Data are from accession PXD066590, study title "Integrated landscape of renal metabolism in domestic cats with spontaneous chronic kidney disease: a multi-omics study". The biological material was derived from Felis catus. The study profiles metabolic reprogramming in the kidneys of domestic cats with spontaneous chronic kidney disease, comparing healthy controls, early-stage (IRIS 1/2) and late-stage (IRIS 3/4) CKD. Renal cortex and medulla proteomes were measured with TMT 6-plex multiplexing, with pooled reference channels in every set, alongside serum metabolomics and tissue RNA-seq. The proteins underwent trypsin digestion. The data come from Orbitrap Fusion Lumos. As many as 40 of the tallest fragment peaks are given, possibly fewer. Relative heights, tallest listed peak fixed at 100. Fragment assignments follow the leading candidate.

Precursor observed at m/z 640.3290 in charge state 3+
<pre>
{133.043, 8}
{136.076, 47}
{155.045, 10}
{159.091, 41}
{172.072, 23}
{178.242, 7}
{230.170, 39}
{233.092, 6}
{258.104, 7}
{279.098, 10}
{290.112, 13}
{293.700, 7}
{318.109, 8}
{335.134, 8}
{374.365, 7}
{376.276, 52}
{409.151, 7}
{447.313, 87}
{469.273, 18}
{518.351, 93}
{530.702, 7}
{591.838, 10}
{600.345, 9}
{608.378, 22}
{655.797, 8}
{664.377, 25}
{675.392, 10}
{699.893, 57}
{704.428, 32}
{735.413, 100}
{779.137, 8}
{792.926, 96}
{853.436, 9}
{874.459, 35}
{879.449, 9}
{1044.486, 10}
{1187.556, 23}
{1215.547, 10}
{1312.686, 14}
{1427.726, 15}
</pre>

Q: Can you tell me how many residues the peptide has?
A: Its length is 17 residues.

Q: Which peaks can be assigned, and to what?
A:
ion	m/z
y1 +K(tmt)	376.276
y2 +A	447.313
y3 +A	518.351
y4 +W	704.428
y10++	600.345
y11++ +Q	664.377
y12++ +A	699.893
y13++ +A	735.413
y14++ +D	792.926
y15++ +Y	874.459
b2 +GN	172.072
b3 +Y	335.134
b13	1215.547
y10-NH3++	591.838
b2-NH3	155.045
b3-NH3	318.109
a13	1187.556
internal YD	279.098
imm(Y)	136.076
imm(W)	159.091
intact tag	230.170

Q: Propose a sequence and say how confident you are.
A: GNYDAAQRGPGGAWAAK(tmt) 0.99

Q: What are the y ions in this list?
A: y1, y2, y3, y4, y10, y11, y12, y13, y14 and y15.

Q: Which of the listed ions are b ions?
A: b2, b3 and b13.